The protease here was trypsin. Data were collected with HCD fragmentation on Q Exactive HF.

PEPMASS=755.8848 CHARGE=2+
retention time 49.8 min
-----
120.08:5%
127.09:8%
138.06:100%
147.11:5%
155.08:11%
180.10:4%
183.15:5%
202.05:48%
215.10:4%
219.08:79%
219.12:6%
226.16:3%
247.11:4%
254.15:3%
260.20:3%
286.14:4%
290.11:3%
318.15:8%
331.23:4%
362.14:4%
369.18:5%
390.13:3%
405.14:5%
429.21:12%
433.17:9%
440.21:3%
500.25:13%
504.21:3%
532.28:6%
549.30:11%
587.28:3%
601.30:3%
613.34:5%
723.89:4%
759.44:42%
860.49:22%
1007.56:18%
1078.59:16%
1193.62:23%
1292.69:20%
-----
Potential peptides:
* AM[+15.9949]VDAFTPIW[+31.9898]ALK [highly likely]
PTMs: oxidation on M2 and dioxidation on W10 | Molecular formula: C70H107N15O20S | Precursor error: +0.9 ppm | Intensity explained: 67%
Peak assignments: 147.11 is y1; 260.20 is y2; 331.23 is y3; 549.30 is y4; 759.44 is y6; 860.49 is y7; 1007.56 is y8; 1078.59 is y9; 1193.62 is y10; 1292.69 is y11; 219.08 is b2; 318.15 is b3; 433.17 is b4; 504.21 is b5; 532.28 is y4-NH3; 155.08 is b2-CH4SO; 254.15 is b3-CH4SO; 369.18 is b4-CH4SO; 440.21 is b5-CH4SO; 587.28 is b6-CH4SO; 723.89 is prec-CH4SO²⁺; 215.10 is VD internal; 219.12 is M[+15.9949]V-CO internal; 247.11 is M[+15.9949]V internal; 286.14 is VDA internal; 290.11 is W[+31.9898]A internal; 362.14 is M[+15.9949]VD internal; 429.21 is PIW[+31.9898] internal; 500.25 is PIW[+31.9898]A internal; 613.34 is PIW[+31.9898]AL internal; 120.08 is imm(F)